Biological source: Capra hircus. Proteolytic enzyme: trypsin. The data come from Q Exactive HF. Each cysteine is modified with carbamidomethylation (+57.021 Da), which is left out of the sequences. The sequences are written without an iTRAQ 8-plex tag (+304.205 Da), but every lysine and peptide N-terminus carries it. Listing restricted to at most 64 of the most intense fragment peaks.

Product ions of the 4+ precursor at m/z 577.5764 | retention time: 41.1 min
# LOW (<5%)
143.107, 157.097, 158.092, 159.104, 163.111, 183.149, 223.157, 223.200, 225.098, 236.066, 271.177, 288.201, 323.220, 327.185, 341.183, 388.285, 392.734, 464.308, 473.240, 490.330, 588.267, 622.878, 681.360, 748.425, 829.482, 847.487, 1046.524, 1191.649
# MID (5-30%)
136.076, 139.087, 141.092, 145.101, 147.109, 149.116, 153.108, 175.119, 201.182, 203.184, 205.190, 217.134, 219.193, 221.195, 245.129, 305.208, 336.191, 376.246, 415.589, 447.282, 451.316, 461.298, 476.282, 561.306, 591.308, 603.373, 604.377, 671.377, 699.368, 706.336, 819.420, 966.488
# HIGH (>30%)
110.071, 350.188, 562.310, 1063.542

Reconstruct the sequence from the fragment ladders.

In neutral form, the 4+ precursor at m/z 577.5764 has a mass of 2306.276 Da.

y series, C-terminal end first, starting from the mass of water plus a proton (19.018):
y1 175.119: +156.101 = R
y2 288.201: +113.082 = L/I
y4 476.282: +188.081 = a gap, perhaps G + M, or S + T
y5 591.308: +115.026 = D
y6 706.336: +115.028 = D
y7 819.420: +113.084 = L/I
y8 966.488: +147.068 = F
y9 1063.542: +97.054 = P
Remaining mass between the last y ion and MH+: 1243.74 = a gap that this step does not resolve

b series | from N-terminus | start H+ (1.007):
b1 376.246: +375.239 = A with the terminal +304.21
b2 447.282: +71.036 = A
b3 562.310: +115.028 = D
b4 699.368: +137.058 = H

From b 699.368, y 1063.542 and the neutral mass: 545.38 = a gap, perhaps K(+304.21) + L/I

Partial sequence: AADH[545.38]PFLDD[188.081]LR. Any L could be I.

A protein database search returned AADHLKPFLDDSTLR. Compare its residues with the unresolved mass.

Gap 545.38 -> LK(+304.21) (545.384)
Gap 188.081 -> ST (188.080)
The whole peptide comes to 2306.284 Da, against 2306.276 measured.

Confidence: secure
Matched peaks:
110.071,Imm-H
562.310,b3
350.188,b4(2+)
1063.542,y9
376.246,b1
476.282,y4
699.368,b4
591.308,y5
175.119,y1
217.134,int. PF-CO
819.420,y7
966.488,y8
706.336,y6
447.282,b2
245.129,int. PF
671.377,a4
415.589,b6(3+)
748.425,y10(2+)
341.183,b4-H2O(2+)
158.092,y1-NH3
473.240,int. PFLD
622.878,b6(2+)
271.177,y2-NH3
1046.524,y9-NH3
588.267,int. PFLDD
681.360,b4-H2O
288.201,y2